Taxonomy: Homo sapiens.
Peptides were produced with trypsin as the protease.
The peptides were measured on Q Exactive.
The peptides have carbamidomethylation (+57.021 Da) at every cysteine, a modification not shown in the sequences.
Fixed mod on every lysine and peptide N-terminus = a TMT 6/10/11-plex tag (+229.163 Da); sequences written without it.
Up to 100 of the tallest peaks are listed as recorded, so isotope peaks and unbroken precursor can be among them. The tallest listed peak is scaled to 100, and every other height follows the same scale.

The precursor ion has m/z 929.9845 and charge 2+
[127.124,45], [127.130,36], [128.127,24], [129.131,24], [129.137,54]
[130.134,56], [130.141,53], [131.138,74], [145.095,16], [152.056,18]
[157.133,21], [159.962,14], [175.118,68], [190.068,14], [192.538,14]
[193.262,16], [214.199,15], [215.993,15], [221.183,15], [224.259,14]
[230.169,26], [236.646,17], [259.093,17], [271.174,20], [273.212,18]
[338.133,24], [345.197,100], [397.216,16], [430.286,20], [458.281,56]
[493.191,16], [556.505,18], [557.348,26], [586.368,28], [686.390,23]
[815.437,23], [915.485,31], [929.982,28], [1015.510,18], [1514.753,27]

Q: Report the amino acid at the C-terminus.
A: R (arginine).

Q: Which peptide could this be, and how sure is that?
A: DLVEEEAEEAGVALR, 99%

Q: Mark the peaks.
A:
- 175.118: y1
- 586.368: y6
- 915.485: y9
- 1514.753: y14
- 345.197: b1
- 458.281: b2
- 557.348: b3
- 686.390: b4
- 815.437: b5
- 1015.510: b7
- 271.174: y2-NH3
- 430.286: a2
- 929.982: precursor²⁺
- 259.093: internal-EE
- 230.169: whole tag
- 127.124: tag reporter
- 127.130: tag reporter
- 128.127: tag reporter
- 129.131: tag reporter
- 129.137: tag reporter
- 130.134: tag reporter
- 130.141: tag reporter
- 131.138: tag reporter

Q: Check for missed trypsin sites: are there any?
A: It has none.